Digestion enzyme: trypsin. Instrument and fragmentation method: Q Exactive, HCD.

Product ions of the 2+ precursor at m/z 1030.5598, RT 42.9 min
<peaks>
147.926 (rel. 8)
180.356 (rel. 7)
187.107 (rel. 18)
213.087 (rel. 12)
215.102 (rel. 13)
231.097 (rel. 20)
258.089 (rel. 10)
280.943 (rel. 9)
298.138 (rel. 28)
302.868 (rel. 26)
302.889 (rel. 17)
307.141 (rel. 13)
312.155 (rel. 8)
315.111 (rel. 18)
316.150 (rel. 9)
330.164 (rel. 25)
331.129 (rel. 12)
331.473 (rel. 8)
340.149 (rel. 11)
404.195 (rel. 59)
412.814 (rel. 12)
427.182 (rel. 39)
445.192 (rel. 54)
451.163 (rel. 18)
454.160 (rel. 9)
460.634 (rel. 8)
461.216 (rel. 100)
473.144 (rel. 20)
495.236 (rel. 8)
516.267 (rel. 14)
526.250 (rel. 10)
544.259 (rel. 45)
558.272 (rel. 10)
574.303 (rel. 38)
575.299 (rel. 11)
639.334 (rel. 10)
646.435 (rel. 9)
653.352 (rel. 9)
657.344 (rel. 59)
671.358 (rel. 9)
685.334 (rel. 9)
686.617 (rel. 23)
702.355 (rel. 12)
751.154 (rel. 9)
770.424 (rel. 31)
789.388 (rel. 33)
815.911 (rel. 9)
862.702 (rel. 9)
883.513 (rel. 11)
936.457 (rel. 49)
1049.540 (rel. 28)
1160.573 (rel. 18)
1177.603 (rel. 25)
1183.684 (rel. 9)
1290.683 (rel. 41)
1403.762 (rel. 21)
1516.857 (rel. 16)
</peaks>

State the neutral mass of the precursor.
Result 2059.105 Da; calc: (m/z − 1.00728) × 2.

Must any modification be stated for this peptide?
Yes, carbamidomethylation on C17.

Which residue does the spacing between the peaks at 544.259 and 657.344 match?
The distance between the peaks is 113.085, which fits the residue mass of leucine or isoleucine (L/I), 113.084.

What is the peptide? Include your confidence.
DVTEVLILQLFSQIGPC(+57.02)K
Assignment confidence: confident, 99%

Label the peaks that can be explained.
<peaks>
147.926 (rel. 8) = none
180.356 (rel. 7) = none
187.107 (rel. 18) = a(2)+
213.087 (rel. 12) = internal TE-H2O
215.102 (rel. 13) = b(2)+
231.097 (rel. 20) = internal TE
258.089 (rel. 10) = internal PC(+57.02)
280.943 (rel. 9) = none
298.138 (rel. 28) = b(3)-H2O+
302.868 (rel. 26) = none
302.889 (rel. 17) = none
307.141 (rel. 13) = y(2)+
312.155 (rel. 8) = internal VTE-H2O
315.111 (rel. 18) = internal GPC(+57.02)
316.150 (rel. 9) = b(3)+
330.164 (rel. 25) = internal VTE
331.129 (rel. 12) = none
331.473 (rel. 8) = none
340.149 (rel. 11) = none
404.195 (rel. 59) = y(3)+
412.814 (rel. 12) = none
427.182 (rel. 39) = b(4)-H2O+
445.192 (rel. 54) = b(4)+
451.163 (rel. 18) = none
454.160 (rel. 9) = none
460.634 (rel. 8) = none
461.216 (rel. 100) = y(4)+
473.144 (rel. 20) = none
495.236 (rel. 8) = none
516.267 (rel. 14) = y(9)-H2O++
526.250 (rel. 10) = b(5)-H2O+
544.259 (rel. 45) = b(5)+
558.272 (rel. 10) = none
574.303 (rel. 38) = y(5)+
575.299 (rel. 11) = none
639.334 (rel. 10) = b(6)-H2O+
646.435 (rel. 9) = none
653.352 (rel. 9) = none
657.344 (rel. 59) = b(6)+
671.358 (rel. 9) = none
685.334 (rel. 9) = y(6)-NH3+
686.617 (rel. 23) = none
702.355 (rel. 12) = y(6)+
751.154 (rel. 9) = none
770.424 (rel. 31) = b(7)+
789.388 (rel. 33) = y(7)+
815.911 (rel. 9) = none
862.702 (rel. 9) = none
883.513 (rel. 11) = b(8)+
936.457 (rel. 49) = y(8)+
1049.540 (rel. 28) = y(9)+
1160.573 (rel. 18) = y(10)-NH3+
1177.603 (rel. 25) = y(10)+
1183.684 (rel. 9) = none
1290.683 (rel. 41) = y(11)+
1403.762 (rel. 21) = y(12)+
1516.857 (rel. 16) = y(13)+
</peaks>

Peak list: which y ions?
y2, y3, y4, y5, y6, y7, y8, y9, y10, y11, y12 and y13.